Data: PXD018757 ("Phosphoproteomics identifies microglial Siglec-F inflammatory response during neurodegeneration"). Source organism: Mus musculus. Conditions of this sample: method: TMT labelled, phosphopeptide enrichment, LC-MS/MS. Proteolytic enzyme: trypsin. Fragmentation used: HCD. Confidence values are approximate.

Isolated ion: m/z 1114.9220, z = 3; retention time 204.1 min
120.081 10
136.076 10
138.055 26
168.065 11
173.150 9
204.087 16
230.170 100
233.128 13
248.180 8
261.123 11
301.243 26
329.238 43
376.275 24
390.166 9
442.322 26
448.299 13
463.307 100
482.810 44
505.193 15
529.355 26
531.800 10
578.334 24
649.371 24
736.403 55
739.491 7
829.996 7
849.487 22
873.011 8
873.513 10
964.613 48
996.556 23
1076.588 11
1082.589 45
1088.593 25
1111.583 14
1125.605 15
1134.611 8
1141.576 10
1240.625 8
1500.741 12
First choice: [TMT6plex]-VLSPLRS[Phospho]PPLLGSESPYEDFLSADSK[TMT6plex]
Probability correct: 0.98
Formula: C142[13C]8H239N32[15N]2O49P
Calculated monoisotopic mass: 3341.7202 Da
Error: +7.2 ppm
Matched intensity: 80%
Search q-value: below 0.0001
Protein: Microtubule-associated protein 1B (Map1b, P14873)
Position in protein: 1389-1414
Organism: Mus musculus
Order not shown by the fragments: P4-L5, P8-S15, P16-Y17
Identified fragments:
120.081  imm F
136.076  imm Y
230.170  tag ion
233.128  int PY-CO
261.123  int PY
301.243  a1+
329.238  b1+
376.275  y1+
390.166  int PYE
442.322  b2+
448.299  b6++
463.307  y2+
482.810  b7-H3PO4++
505.193  int PYED
529.355  b3+
531.800  b7++
578.334  y3+
649.371  y4+
736.403  y5+
739.491  b5+
849.487  y6+
873.011  b15-H3PO4++
873.513  b15-H3PO4++ 13C
964.613  b7-H3PO4+
996.556  y7+
1111.583  y8+
1240.625  y9+
1500.741  y11+